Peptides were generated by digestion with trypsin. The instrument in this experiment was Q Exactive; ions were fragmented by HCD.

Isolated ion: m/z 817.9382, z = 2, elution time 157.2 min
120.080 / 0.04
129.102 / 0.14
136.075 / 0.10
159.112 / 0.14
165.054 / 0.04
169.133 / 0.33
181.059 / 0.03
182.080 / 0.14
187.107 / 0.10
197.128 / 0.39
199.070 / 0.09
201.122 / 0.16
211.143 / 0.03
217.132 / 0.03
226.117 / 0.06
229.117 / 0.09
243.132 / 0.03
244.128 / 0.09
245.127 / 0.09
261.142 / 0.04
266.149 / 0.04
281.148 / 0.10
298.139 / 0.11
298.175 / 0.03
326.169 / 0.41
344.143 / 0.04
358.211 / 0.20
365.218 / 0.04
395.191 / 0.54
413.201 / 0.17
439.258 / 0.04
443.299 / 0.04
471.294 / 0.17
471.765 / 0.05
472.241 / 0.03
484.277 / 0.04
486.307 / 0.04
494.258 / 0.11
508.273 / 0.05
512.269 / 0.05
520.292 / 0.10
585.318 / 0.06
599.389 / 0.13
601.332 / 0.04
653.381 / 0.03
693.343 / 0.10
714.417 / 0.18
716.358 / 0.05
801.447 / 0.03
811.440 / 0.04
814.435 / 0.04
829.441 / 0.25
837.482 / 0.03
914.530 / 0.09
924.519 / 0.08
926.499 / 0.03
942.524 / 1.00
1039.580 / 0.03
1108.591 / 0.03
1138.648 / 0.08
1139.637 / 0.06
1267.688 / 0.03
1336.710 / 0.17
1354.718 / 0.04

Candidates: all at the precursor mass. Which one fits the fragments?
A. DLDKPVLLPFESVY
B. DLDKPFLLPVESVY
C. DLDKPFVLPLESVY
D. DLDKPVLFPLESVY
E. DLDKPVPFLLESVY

Answer: B, DLDKPFLLPVESVY. b and y ions matched: 8 for A, 15 for B, 9 for C, 8 for D and 8 for E.

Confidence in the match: almost certain
Explained peaks:
m/z 120.08: immonium F
m/z 136.08: immonium Y
m/z 182.08: y1
m/z 201.12: a2
m/z 229.12: b2
m/z 281.15: y2
m/z 326.17: PVE internal
m/z 344.14: b3
m/z 358.21: PFL internal
m/z 413.20: PVES internal
m/z 471.29: PFLL internal
m/z 471.77: b8++
m/z 472.24: b4
m/z 486.31: KPFL internal
m/z 512.27: PVESV internal
m/z 520.29: b9++
m/z 693.34: y6
m/z 716.36: b6
m/z 801.45: a7
m/z 829.44: b7
m/z 914.53: a8
m/z 924.52: b8-H2O
m/z 942.52: b8
m/z 1039.58: b9
m/z 1138.65: b10
m/z 1267.69: b11
m/z 1336.71: b12-H2O
m/z 1354.72: b12